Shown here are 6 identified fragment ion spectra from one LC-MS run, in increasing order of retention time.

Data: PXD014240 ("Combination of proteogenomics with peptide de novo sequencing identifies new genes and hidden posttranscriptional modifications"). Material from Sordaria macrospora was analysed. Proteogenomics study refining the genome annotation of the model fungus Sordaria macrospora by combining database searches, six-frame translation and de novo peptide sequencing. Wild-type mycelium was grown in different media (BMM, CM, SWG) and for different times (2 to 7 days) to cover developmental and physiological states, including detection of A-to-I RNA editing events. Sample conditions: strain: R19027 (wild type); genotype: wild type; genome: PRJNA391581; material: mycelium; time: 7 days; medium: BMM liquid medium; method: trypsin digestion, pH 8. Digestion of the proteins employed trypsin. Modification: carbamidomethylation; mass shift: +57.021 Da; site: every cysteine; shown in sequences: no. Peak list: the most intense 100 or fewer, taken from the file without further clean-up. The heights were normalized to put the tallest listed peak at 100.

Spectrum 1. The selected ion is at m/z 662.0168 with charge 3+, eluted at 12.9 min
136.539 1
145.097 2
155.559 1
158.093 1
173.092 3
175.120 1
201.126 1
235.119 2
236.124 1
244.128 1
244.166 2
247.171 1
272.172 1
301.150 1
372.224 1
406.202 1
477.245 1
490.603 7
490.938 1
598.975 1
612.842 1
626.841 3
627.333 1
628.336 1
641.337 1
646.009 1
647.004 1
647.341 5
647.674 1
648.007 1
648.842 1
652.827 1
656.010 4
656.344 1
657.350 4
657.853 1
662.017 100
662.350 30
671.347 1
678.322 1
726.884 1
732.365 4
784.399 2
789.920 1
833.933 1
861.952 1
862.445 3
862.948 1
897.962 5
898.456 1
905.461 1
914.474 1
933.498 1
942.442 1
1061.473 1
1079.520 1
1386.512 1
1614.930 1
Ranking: {"TAAGVDRPGLGTRPSAASGSR": "90%"}
Bonds covered: 10 of 20
Observed mass: 1983.029 Da
Residues whose order the peaks leave open: V5-R7, P8-R13, P14-A16, S18-G19
Assigned peaks:
- y1, 175.120
- y4, 406.202
- y5, 477.245
- y8, 732.365
- y14(2+), 657.350
- y20(3+), 628.336
- b2, 173.092
- b3, 244.128
- b4, 301.150
- b7, 671.347
- b13(2+), 626.841
- b17(2+), 789.920
- b19(2+), 861.952
- b20(2+), 905.461
- y1-NH3, 158.093
- y14-NH3(2+), 648.842
- y15-NH3(2+), 726.884
- y16-NH3(2+), 784.399
- y17-NH3(2+), 833.933
- y18-NH3(2+), 862.445
- y19-NH3(2+), 897.962
- a2, 145.097
- prec-H2O(3+), 656.010
- prec(3+), 662.017
- prec-H2O(3+) isotope, 656.344
- y14(2+) isotope, 657.853
- prec(3+) isotope, 662.350
- y18-NH3(2+) isotope, 862.948
- y19-NH3(2+) isotope, 898.456

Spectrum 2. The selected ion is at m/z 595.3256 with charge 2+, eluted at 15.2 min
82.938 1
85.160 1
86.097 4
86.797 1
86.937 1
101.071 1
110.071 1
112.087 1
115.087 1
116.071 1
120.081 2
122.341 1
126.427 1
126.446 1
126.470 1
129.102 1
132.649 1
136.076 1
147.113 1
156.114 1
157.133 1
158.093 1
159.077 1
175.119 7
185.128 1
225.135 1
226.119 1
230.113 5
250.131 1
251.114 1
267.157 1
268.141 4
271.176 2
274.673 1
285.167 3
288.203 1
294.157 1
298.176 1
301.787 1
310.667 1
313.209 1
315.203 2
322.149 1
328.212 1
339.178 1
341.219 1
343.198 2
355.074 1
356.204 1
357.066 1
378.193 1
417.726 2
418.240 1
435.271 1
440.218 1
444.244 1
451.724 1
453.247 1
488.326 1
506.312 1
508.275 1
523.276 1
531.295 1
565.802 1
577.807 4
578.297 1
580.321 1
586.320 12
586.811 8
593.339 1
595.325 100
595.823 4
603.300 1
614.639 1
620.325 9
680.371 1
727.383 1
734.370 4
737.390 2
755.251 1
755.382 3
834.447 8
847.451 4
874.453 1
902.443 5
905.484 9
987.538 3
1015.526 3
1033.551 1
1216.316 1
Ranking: {"QRAPGSSAFLR": "99%"}
Bonds covered: 10 of 10
Observed mass: 1188.637 Da
Residues whose order the peaks leave open: none
Assigned peaks:
- y1, 175.119
- y2, 288.203
- y3, 435.271
- y4, 506.312
- y5, 593.339
- y6, 680.371
- y7, 737.390
- y8, 834.447
- y8(2+), 417.726
- y9, 905.484
- y9(2+), 453.247
- y10(2+), 531.295
- b2, 285.167
- b3, 356.204
- b8, 755.382
- b8(2+), 378.193
- b9, 902.443
- b9(2+), 451.724
- b10, 1015.526
- b10(2+), 508.275
- y1-NH3, 158.093
- y2-NH3, 271.176
- y3-NH3, 418.240
- y9-H2O(2+), 444.244
- b2-H2O, 267.157
- b2-NH3, 268.141
- b3-NH3, 339.178
- a1, 101.071
- a3, 328.212
- a8, 727.383
- a9, 874.453
- a10, 987.538
- prec-H2O(2+), 586.320
- prec-NH3(2+), 586.811
- prec(2+), 595.325
- int. SA, 159.077
- int. APG, 226.119
- imm(L/I), 86.097
- imm(R-NH3), 112.087
- imm(F), 120.081
- prec(2+) isotope, 595.823

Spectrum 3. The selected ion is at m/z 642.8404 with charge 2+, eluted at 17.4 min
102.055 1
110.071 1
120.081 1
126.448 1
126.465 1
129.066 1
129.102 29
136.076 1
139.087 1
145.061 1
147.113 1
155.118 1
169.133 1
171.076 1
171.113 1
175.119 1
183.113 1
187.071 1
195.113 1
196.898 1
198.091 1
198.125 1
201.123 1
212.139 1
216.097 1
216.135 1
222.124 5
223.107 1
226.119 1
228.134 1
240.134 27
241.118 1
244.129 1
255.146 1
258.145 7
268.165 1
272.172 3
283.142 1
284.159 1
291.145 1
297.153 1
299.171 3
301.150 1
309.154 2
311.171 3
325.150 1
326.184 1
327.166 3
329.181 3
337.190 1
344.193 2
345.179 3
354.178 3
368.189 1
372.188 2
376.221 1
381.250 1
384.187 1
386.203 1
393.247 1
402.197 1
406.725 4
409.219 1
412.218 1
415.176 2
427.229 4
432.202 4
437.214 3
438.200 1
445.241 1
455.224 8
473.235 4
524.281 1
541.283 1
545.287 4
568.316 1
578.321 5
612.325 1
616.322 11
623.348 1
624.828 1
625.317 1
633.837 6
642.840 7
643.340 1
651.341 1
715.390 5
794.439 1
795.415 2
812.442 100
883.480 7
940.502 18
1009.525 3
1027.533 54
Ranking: {"EKSGAPVALCPR": "99%"}
Bonds covered: 11 of 11
Observed mass: 1283.666 Da
Residues whose order the peaks leave open: none
Assigned peaks:
- y1, 175.119
- y2, 272.172
- y3, 432.202
- y4, 545.287
- y5, 616.322
- y6, 715.390
- y7, 812.442
- y7(2+), 406.725
- y8, 883.480
- y9, 940.502
- y10, 1027.533
- y11(2+), 578.321
- b2, 258.145
- b3, 345.179
- b4, 402.197
- b5, 473.235
- y2-NH3, 255.146
- y3-NH3, 415.176
- y7-NH3, 795.415
- y10-H2O, 1009.525
- b2-H2O, 240.134
- b2-NH3, 241.118
- b3-H2O, 327.166
- b4-H2O, 384.187
- b5-H2O, 455.224
- b7-H2O, 651.341
- a1, 102.055
- a5, 445.241
- prec-H2O(2+), 633.837
- prec(2+), 642.840
- int. GA, 129.066
- int. SG, 145.061
- int. VA, 171.113
- int. KS-H2O, 198.125
- int. SGA, 216.097
- int. KS, 216.135
- int. GAP, 226.119
- int. APV, 268.165
- int. KSGA, 344.193
- int. PVAL, 381.250
- int. PVALC, 541.283
- prec(2+) isotope, 643.340

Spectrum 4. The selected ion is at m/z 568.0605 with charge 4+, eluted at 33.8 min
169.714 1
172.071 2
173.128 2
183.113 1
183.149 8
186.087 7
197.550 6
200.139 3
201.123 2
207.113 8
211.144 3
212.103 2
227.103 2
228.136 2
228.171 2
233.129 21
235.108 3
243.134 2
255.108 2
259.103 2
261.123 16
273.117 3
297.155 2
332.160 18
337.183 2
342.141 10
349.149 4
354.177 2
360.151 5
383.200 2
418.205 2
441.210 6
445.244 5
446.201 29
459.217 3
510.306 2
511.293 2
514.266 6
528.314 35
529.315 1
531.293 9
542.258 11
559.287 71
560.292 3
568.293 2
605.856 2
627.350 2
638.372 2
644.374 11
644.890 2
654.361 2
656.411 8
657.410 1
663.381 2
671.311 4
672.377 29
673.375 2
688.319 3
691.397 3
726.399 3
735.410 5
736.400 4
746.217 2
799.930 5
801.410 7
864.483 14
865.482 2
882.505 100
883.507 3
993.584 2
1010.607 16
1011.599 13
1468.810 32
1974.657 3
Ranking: {"IPYANLESGNTVKPEKPNGIK": "99%"}
Bonds covered: 11 of 20
Observed mass: 2268.213 Da
Residues whose order the peaks leave open: I1-P2, Y3-A4, G9-N10, T11-V12, P14-E15, P17-K21
Assigned peaks:
- y5, 528.314
- y6, 656.411
- y8, 882.505
- y9, 1010.607
- y11(2+), 605.856
- y13(2+), 691.397
- y14, 1468.810
- b2, 211.144
- b4, 445.244
- b5, 559.287
- b6, 672.377
- b7, 801.410
- y5-NH3, 511.293
- y8-H2O, 864.483
- y9-NH3, 993.584
- y14-NH3(2+), 726.399
- b5-NH3, 542.258
- b6-H2O, 654.361
- a2, 183.149
- a5, 531.293
- a6, 644.374
- int. GN, 172.071
- int. TV-CO, 173.128
- int. TV-H2O, 183.113
- int. AN, 186.087
- int. NL-CO, 200.139
- int. TV, 201.123
- int. YA-CO, 207.113
- int. PN, 212.103
- int. PE, 227.103
- int. NL, 228.136
- int. VK, 228.171
- int. PY-CO, 233.129
- int. YA, 235.108
- int. LE, 243.134
- int. GNT-H2O, 255.108
- int. SGN, 259.103
- int. PY, 261.123
- int. GNT, 273.117
- int. PYA, 332.160
- int. YAN, 349.149
- int. SGNT, 360.151
- int. PYAN, 446.201
- y5 isotope, 529.315
- b5 isotope, 560.292
- y6 isotope, 657.410
- b6 isotope, 673.375
- y8-H2O isotope, 865.482
- y8 isotope, 883.507

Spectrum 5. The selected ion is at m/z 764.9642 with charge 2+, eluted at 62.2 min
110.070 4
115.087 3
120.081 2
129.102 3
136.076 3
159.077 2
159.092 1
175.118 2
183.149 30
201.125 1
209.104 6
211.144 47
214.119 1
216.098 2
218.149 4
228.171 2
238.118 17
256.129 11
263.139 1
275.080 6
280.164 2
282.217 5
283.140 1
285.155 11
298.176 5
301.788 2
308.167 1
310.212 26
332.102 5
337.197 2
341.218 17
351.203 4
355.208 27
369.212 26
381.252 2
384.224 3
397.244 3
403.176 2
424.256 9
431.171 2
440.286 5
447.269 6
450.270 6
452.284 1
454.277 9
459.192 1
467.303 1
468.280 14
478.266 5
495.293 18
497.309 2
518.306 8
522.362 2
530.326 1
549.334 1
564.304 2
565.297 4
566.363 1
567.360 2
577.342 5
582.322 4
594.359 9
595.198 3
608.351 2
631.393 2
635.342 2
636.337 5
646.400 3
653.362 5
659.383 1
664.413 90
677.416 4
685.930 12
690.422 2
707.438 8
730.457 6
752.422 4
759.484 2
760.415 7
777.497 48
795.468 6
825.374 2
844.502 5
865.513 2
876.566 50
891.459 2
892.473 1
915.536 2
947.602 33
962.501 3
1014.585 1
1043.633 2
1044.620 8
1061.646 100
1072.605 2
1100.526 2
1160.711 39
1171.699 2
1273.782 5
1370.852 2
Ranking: {"ASPLVNAVIPLVHAK": "99%"}
Bonds covered: 12 of 14
Observed mass: 1527.914 Da
Residues whose order the peaks leave open: A1-S2, A14-K15
Assigned peaks:
- y2, 218.149
- y3, 355.208
- y4, 454.277
- y5, 567.360
- y6, 664.413
- y7, 777.497
- y8, 876.566
- y9, 947.602
- y10, 1061.646
- y11, 1160.711
- y13, 1370.852
- y13(2+), 685.930
- b2, 159.077
- b3, 256.129
- b4, 369.212
- b5, 468.280
- b6, 582.322
- b7, 653.362
- b8, 752.422
- b9, 865.513
- y1-H2O, 129.102
- y2-NH3, 201.125
- y3-H2O, 337.197
- y10-NH3, 1044.620
- y13-NH3(2+), 677.416
- b3-H2O, 238.118
- b4-H2O, 351.203
- b5-H2O, 450.270
- b6-NH3, 565.297
- b7-NH3, 636.337
- a4, 341.218
- a5, 440.286
- int. PL-CO, 183.149
- int. HA, 209.104
- int. PL, 211.144
- int. VN, 214.119
- int. SPL-H2O, 280.164
- int. VNA, 285.155
- int. SPL, 298.176
- int. PLV, 310.212
- int. AVIP, 381.252
- int. VNAV, 384.224
- int. SPLV, 397.244
- int. PLVN, 424.256
- int. PLVH, 447.269
- int. PLVNA, 495.293
- int. PLVHA, 518.306
- int. PLVNAV, 594.359
- imm(H), 110.070
Another precursor seems to contribute: NCGVPLTNETNEAMTEEIIR, 3+, precursor 764.36. Ions: y1 175.118, b2 275.080, b3 332.102, b4 431.171, y4 530.326, y6 760.415, y7 891.459, y8 962.501

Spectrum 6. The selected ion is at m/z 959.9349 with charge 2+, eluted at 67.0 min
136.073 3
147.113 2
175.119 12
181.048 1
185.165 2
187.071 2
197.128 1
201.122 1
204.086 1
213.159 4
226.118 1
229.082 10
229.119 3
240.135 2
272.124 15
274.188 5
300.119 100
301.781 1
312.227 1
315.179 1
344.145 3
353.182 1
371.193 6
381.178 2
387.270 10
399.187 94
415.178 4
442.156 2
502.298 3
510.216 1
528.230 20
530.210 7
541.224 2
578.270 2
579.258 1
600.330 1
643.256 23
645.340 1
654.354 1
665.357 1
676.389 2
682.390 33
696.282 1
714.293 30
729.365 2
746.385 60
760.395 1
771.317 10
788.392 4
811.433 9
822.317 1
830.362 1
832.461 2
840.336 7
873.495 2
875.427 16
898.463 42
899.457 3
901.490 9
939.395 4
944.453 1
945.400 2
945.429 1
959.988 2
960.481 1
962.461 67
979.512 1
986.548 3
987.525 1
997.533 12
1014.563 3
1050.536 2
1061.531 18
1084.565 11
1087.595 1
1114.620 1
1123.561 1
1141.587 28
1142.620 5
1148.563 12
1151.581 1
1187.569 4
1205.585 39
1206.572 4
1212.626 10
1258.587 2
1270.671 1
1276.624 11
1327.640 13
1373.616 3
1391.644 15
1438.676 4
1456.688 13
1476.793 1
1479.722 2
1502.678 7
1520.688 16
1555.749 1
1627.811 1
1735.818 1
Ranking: {"(ac)-ADAVEDAGSVSEPM(ox)DLVR": "99%"}
Bonds covered: 15 of 17
Observed mass: 1917.855 Da
Residues whose order the peaks leave open: A1-D2, P13-M14
Assigned peaks:
- y1, 175.119
- y2, 274.188
- y3, 387.270
- y4, 502.298
- y6, 746.385
- y7, 875.427
- y8, 962.461
- y9, 1061.531
- y10, 1148.563
- y11, 1205.585
- y12, 1276.624
- y13, 1391.644
- y14, 1520.688
- b2, 229.082
- b3, 300.119
- b4, 399.187
- b5, 528.230
- b6, 643.256
- b7, 714.293
- b8, 771.317
- y6-CH4SO, 682.390
- y6-NH3, 729.365
- y7-CH4SO, 811.433
- y8-CH4SO, 898.463
- y8-H2O, 944.453
- y8-NH3, 945.429
- y9-CH4SO, 997.533
- y10-CH4SO, 1084.565
- y11-CH4SO, 1141.587
- y11-H2O, 1187.569
- y12-CH4SO, 1212.626
- y13-CH4SO, 1327.640
- y14-CH4SO, 1456.688
- y14-H2O, 1502.678
- b4-H2O, 381.178
- b5-H2O, 510.216
- b7-H2O, 696.282
- b9-H2O, 840.336
- a3, 272.124
- a4, 371.193
- int. LV-CO, 185.165
- int. DA, 187.071
- int. VE-CO, 201.122
- int. LV, 213.159
- int. VE, 229.119
- int. VED, 344.145